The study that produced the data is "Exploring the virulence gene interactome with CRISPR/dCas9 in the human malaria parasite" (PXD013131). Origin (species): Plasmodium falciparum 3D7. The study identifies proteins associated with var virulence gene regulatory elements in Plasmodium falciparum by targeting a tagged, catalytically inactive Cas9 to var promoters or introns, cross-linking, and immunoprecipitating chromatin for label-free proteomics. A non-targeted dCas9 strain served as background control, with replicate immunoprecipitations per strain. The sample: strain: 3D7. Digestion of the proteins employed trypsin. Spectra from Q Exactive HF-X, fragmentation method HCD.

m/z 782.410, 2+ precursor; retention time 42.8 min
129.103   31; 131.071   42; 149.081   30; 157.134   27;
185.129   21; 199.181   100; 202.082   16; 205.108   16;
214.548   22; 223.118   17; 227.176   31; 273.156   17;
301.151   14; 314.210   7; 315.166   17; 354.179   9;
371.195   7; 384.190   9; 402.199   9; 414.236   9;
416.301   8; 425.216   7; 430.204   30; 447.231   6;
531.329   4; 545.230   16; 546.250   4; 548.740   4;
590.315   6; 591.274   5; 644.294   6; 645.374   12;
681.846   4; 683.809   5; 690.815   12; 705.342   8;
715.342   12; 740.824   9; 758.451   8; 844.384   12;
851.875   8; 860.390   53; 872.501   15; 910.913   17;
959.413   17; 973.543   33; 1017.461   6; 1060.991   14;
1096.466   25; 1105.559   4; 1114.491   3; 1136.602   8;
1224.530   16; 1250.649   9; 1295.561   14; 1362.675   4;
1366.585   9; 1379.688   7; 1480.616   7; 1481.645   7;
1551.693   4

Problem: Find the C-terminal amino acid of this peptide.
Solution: That is arginine (R).

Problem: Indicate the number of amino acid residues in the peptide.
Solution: 13 residues.

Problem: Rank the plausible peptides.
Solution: ALENYTNINDIKR
How sure: 99%

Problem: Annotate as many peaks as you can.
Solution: {"y3": 416.30, "y4": 531.33, "y5": 645.37, "y6": 758.45, "y7": 872.50, "y8": 973.54, "y9": 1136.60, "y10": 1250.65, "y11": 1379.69, "b2": 185.13, "b5": 591.27, "y11-NH3": 1362.68, "y11-NH3²⁺": 681.85, "a2": 157.13}